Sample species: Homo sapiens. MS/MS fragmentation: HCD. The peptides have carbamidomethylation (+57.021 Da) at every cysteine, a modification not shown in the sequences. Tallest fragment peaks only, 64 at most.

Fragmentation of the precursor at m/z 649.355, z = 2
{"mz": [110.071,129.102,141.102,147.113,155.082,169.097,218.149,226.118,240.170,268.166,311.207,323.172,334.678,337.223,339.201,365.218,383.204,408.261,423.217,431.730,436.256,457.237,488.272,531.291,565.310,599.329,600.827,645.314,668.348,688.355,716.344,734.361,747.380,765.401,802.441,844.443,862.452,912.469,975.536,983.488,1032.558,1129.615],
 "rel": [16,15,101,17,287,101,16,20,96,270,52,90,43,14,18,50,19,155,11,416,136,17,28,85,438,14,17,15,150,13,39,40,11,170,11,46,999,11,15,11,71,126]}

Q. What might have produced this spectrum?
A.
1. PAPGLPPHGQQAK (99%)

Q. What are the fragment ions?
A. 862.45: y8 | 565.31: y11++ | 431.73: y8++ | 155.08: int PG | 268.17: int PGL | 765.40: y7 | 408.26: a5 | 668.35: y6 | 436.26: b5 | 1129.62: y11 | 141.10: a2 | 169.10: b2 | 323.17: b4 | 531.29: y5 | 1032.56: y10 | 365.22: int PGLP | 334.68: y6++ | 488.27: y9++ | 226.12: int APG | 383.20: y7++ | 339.20: int APGL | 457.24: y4-NH3 | 147.11: y1 | 600.83: y12++ | 218.15: y2 | 110.07: immonium H | 645.31: int PPHGQQ | 975.54: y9 | 129.10: y1-H2O | 599.33: int PGLPPH | 423.22: y8-NH3++

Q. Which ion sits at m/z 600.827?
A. Peak at m/z 600.827, assigned y12++: the last 12 residues (APGLPPHGQQAK), charge 2+.

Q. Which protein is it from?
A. AT-rich interactive domain-containing protein 3B (ARID3B, Q8IVW6), residues 142 to 154.